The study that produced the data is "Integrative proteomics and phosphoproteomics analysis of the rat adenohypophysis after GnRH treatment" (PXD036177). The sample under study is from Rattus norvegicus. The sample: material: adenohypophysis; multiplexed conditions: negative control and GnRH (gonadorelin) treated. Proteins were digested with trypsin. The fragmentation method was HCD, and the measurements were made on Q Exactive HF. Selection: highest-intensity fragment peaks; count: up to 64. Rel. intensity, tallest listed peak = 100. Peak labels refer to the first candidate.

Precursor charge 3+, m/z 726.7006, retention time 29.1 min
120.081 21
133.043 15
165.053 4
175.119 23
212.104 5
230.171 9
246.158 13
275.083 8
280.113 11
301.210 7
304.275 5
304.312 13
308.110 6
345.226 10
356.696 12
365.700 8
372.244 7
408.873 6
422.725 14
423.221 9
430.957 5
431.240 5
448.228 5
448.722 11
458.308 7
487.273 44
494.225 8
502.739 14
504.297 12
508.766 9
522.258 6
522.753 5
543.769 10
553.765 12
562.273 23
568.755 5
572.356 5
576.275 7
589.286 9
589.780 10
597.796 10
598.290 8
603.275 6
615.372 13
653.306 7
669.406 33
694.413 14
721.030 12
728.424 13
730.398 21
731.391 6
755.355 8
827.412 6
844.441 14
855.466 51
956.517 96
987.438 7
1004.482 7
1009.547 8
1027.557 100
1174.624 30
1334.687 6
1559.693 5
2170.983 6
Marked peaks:
| m/z | ion |
|---|---|
| 120.081 | imm. F |
| 133.043 | imm. C(cam) |
| 175.119 | y1 |
| 212.104 | internal-PN |
| 230.171 | cleaved tag |
| 246.158 | y2 |
| 275.083 | internal-NC(+57.02) |
| 345.226 | y3 |
| 356.696 | b5-H2O²⁺ |
| 365.700 | b5²⁺ |
| 422.725 | b6²⁺ |
| 458.308 | y4 |
| 494.225 | b7-NH3²⁺ |
| 502.739 | b7²⁺ |
| 572.356 | y5 |
| 576.275 | b8²⁺ |
| 603.275 | b9-NH3²⁺ |
| 615.372 | b4 |
| 653.306 | b10-H2O²⁺ |
| 669.406 | y6 |
| 721.030 | prec-NH3³⁺ |
| 730.398 | b5 |
| 755.355 | b12²⁺ |
| 827.412 | b6-NH3 |
| 844.441 | b6 |
| 855.466 | y8 |
| 956.517 | y9 |
| 987.438 | b7-NH3 |
| 1004.482 | b7 |
| 1009.547 | y10-H2O |
| 1027.557 | y10 |
| 1174.624 | y11 |
Sequence: AADK(+229.16)DNC(+57.02)FATEGPNLVAR (prob. 99%)
Mods: a TMT 6/10/11-plex tag on K4 and carbamidomethylation on C7; Cleavages seen: 13 of 17; Protein match: Albumin (Alb, P02770); Location: 585-602